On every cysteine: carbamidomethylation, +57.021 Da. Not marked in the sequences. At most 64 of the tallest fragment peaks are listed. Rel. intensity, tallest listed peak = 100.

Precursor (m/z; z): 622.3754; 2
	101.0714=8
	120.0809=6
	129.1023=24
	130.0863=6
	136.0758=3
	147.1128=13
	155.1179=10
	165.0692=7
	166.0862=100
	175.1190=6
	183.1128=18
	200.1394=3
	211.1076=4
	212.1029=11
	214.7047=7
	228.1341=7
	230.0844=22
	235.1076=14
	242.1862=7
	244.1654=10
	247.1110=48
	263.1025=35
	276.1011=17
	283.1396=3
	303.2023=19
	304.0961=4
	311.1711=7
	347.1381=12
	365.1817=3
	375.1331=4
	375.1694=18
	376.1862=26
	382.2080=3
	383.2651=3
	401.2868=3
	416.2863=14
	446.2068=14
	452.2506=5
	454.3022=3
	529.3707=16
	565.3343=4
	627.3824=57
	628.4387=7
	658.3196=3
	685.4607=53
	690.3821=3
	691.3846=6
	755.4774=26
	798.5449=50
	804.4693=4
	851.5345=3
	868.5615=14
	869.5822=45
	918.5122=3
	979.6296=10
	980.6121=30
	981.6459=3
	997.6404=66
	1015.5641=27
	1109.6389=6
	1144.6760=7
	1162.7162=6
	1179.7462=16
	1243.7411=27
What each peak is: 147.11 y(1) +K | 303.20 y(3) +GV | 416.29 y(4) +L | 529.37 y(5) +L | 628.44 y(6) +V | 685.46 y(7) +G | 798.54 y(8) +L | 869.58 y(9) +A | 997.64 y(10) +Q | 1144.68 y(11) +M[+15.9949] | 247.11 b(2) +VM[+15.9949] | 375.17 b(3) +Q | 446.21 b(4) +A | 129.10 y(1)-H2O | 130.09 y(1)-NH3 | 980.61 y(10)-NH3 | 183.11 b(2)-CH4SO | 311.17 b(3)-CH4SO | 382.21 b(4)-CH4SO | 1243.74 precursor | 347.14 int(M[+15.9949]QA) | 383.27 int(LGVL) | 101.07 immonium Q
Top hit: VM[+15.9949]QALGVLLGVK (high)
Formula: C56H102N14O15S
Monoisotopic mass: 1242.7370 Da
Matched intensity: 50%
Backbone bonds with an ion: 10 of 11
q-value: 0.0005

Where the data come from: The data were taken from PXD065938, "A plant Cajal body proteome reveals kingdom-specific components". Biological source: Nicotiana benthamiana. Sample conditions: material: leaf; extract: streptavidin-enriched biotinylated proteins; treatment: biotin labelling; method: Q Exactive HF, top7; pooled peak list. The digest was prepared with trypsin. Peaks come from MaxQuant's processed lists, in which most multiply charged fragments are given as 1+.